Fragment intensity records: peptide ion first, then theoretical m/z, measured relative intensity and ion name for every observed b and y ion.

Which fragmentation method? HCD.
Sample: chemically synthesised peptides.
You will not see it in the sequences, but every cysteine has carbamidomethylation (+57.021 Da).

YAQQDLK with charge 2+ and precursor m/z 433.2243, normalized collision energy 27
mz: 147.113, int: 20 = y1
mz: 235.108, int: 43 = b2
mz: 260.197, int: 19 = y2
mz: 316.174, int: 6 = y5^2
mz: 351.693, int: 4 = y6^2
mz: 363.166, int: 6 = b3
mz: 375.224, int: 13 = y3
mz: 503.282, int: 20 = y4
mz: 606.252, int: 7 = b5
mz: 631.341, int: 78 = y5
mz: 702.378, int: 100 = y6

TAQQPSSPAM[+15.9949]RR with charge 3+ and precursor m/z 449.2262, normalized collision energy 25
mz: 173.092, int: 23 = b2
mz: 301.151, int: 6 = b3
mz: 410.708, int: 6 = y7^2
mz: 429.209, int: 7 = b4
mz: 459.235, int: 100 = y8^2
mz: 523.264, int: 45 = y9^2
mz: 587.293, int: 56 = y10^2
mz: 622.812, int: 12 = y11^2

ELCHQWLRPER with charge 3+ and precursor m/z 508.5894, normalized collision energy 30
mz: 175.119, int: 12 = y1
mz: 243.134, int: 9 = b2
mz: 279.161, int: 3 = y4^2
mz: 335.703, int: 4 = y5^2
mz: 401.214, int: 12 = y3
mz: 428.743, int: 18 = y6^2
mz: 492.772, int: 46 = y7^2
mz: 561.302, int: 77 = y8^2
mz: 641.317, int: 100 = y9^2
mz: 668.282, int: 1 = b5
mz: 675.325, int: 4 = b10^2
mz: 697.859, int: 5 = y10^2

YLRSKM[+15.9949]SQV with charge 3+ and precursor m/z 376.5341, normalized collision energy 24
mz: 118.086, int: 52 = y1
mz: 277.155, int: 14 = b2
mz: 398.213, int: 14 = b6^2
mz: 426.224, int: 25 = y7^2
mz: 441.729, int: 26 = b7^2
mz: 482.766, int: 100 = y8^2
mz: 505.758, int: 54 = b8^2
mz: 648.383, int: 13 = b5

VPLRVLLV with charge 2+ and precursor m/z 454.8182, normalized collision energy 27
mz: 118.086, int: 25 = y1
mz: 197.128, int: 6 = b2
mz: 231.170, int: 21 = y2
mz: 233.660, int: 1 = b4^2
mz: 283.195, int: 2 = b5^2
mz: 339.737, int: 14 = b6^2
mz: 344.254, int: 1 = y3
mz: 396.279, int: 8 = b7^2
mz: 405.284, int: 100 = y7^2
mz: 466.314, int: 5 = b4
mz: 565.382, int: 8 = b5
mz: 599.424, int: 7 = y5
mz: 678.466, int: 45 = b6
mz: 712.508, int: 30 = y6
mz: 791.550, int: 38 = b7
mz: 809.561, int: 64 = y7

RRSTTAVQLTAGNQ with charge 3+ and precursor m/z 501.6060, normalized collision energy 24
mz: 147.076, int: 51 = y1
mz: 261.119, int: 13 = y2
mz: 318.141, int: 6 = y3
mz: 337.191, int: 1 = b6^2
mz: 386.725, int: 7 = b7^2
mz: 389.178, int: 4 = y4
mz: 450.754, int: 24 = b8^2
mz: 501.289, int: 19 = b4
mz: 507.296, int: 49 = b9^2
mz: 557.820, int: 75 = b10^2
mz: 593.339, int: 80 = b11^2
mz: 603.310, int: 1 = y6
mz: 621.849, int: 71 = b12^2
mz: 678.871, int: 100 = b13^2
mz: 731.368, int: 1 = y7
mz: 900.501, int: 1 = b8

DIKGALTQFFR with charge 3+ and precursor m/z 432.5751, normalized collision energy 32
mz: 175.119, int: 33 = y1
mz: 229.118, int: 5 = b2
mz: 235.132, int: 3 = y3^2
mz: 299.161, int: 1 = y4^2
mz: 322.187, int: 37 = y2
mz: 350.205, int: 3 = b7^2
mz: 357.213, int: 1 = b3
mz: 414.235, int: 6 = b4
mz: 469.256, int: 100 = y3
mz: 470.256, int: 22 = y8^2
mz: 485.272, int: 39 = b5
mz: 534.303, int: 3 = y9^2
mz: 597.314, int: 52 = y4
mz: 598.356, int: 26 = b6
mz: 698.362, int: 16 = y5
mz: 811.446, int: 1 = y6
mz: 827.462, int: 1 = b8
mz: 939.505, int: 3 = y8

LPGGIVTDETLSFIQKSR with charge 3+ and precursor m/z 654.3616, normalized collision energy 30
mz: 175.119, int: 9 = y1
mz: 211.144, int: 19 = b2
mz: 262.151, int: 10 = y2
mz: 268.166, int: 5 = b3
mz: 316.198, int: 6 = y5^2
mz: 325.187, int: 29 = b4
mz: 389.732, int: 8 = y6^2
mz: 390.246, int: 13 = y3
mz: 433.248, int: 17 = y7^2
mz: 438.271, int: 10 = b5
mz: 489.790, int: 10 = y8^2
mz: 518.305, int: 27 = y4
mz: 537.340, int: 6 = b6
mz: 540.314, int: 8 = y9^2
mz: 604.835, int: 9 = y10^2
mz: 631.389, int: 25 = y5
mz: 638.387, int: 2 = b7
mz: 662.349, int: 11 = y11^2
mz: 712.873, int: 44 = y12^2
mz: 753.414, int: 9 = b8
mz: 762.407, int: 71 = y13^2
mz: 778.457, int: 22 = y6
mz: 818.949, int: 10 = y14^2
mz: 847.460, int: 23 = y15^2
mz: 850.467, int: 1 = b16^2
mz: 865.489, int: 41 = y7
mz: 875.970, int: 100 = y16^2
mz: 882.457, int: 8 = b9
mz: 924.497, int: 39 = y17^2
mz: 978.573, int: 10 = y8
mz: 983.504, int: 9 = b10
mz: 1079.621, int: 6 = y9
mz: 1096.589, int: 2 = b11
mz: 1208.663, int: 3 = y10
mz: 1323.690, int: 4 = y11
mz: 1330.689, int: 1 = b13
mz: 1424.738, int: 6 = y12
mz: 1523.806, int: 1 = y13

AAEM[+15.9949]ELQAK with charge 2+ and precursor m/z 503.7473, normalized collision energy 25
mz: 143.081, int: 85 = b2
mz: 147.113, int: 23 = y1
mz: 218.150, int: 57 = y2
mz: 272.124, int: 25 = b3
mz: 346.208, int: 41 = y3
mz: 368.189, int: 12 = y6^2
mz: 419.159, int: 12 = b4
mz: 432.710, int: 81 = y7^2
mz: 459.293, int: 32 = y4
mz: 468.229, int: 86 = y8^2
mz: 548.202, int: 9 = b5
mz: 588.335, int: 55 = y5
mz: 661.286, int: 13 = b6
mz: 735.371, int: 88 = y6
mz: 789.345, int: 13 = b7
mz: 860.382, int: 8 = b8
mz: 864.413, int: 100 = y7
mz: 935.450, int: 9 = y8

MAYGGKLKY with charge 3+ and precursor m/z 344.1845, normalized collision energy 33
mz: 182.081, int: 46 = y1
mz: 203.085, int: 6 = b2
mz: 304.692, int: 3 = y5^2
mz: 310.176, int: 63 = y2
mz: 333.203, int: 18 = y6^2
mz: 361.189, int: 4 = b7^2
mz: 414.734, int: 22 = y7^2
mz: 423.260, int: 23 = y3
mz: 551.355, int: 6 = y4
mz: 608.377, int: 12 = y5
mz: 665.398, int: 100 = y6
mz: 828.461, int: 11 = y7

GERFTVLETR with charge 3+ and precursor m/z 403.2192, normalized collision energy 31
mz: 172.090, int: 1 = b3^2
mz: 175.119, int: 18 = y1
mz: 187.071, int: 2 = b2
mz: 259.650, int: 6 = y4^2
mz: 276.167, int: 74 = y2
mz: 296.148, int: 4 = b5^2
mz: 343.172, int: 13 = b3
mz: 345.682, int: 1 = b6^2
mz: 405.209, int: 78 = y3
mz: 490.241, int: 7 = b4
mz: 511.293, int: 3 = y8^2
mz: 517.269, int: 1 = b9^2
mz: 518.293, int: 100 = y4
mz: 575.814, int: 1 = y9^2
mz: 591.289, int: 45 = b5
mz: 617.362, int: 13 = y5
mz: 690.357, int: 30 = b6
mz: 718.409, int: 1 = y6
mz: 803.441, int: 2 = b7